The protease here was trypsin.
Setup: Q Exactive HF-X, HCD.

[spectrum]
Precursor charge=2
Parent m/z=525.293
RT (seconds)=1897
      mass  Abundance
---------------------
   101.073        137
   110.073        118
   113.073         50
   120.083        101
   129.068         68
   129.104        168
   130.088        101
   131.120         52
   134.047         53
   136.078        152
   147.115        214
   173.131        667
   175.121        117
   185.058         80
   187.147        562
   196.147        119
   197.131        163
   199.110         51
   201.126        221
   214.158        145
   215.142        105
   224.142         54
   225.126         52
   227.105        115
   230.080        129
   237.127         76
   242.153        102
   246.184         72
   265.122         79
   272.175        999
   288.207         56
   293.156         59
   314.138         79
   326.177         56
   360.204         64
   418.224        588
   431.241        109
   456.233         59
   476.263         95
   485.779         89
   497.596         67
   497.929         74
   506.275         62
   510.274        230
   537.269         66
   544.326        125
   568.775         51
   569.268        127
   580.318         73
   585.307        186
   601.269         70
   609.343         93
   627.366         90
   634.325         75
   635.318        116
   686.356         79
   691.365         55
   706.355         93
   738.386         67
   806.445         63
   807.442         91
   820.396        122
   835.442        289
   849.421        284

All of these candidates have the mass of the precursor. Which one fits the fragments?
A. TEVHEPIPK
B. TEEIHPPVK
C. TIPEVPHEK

Option C, TIPEVPHEK.

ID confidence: confident
Assignments: imm H at 110.073 | y(1)-H2O at 129.104 | y(1)-NH3 at 130.088 | y(1) at 147.115 | a(2) at 187.147 | b(2)-H2O at 197.131 | b(2) at 215.142 | internal PEV at 326.177 | y(7)²⁺ at 418.224 | y(4) at 510.274 | y(5) at 609.343 | y(6) at 738.386 | y(7) at 835.442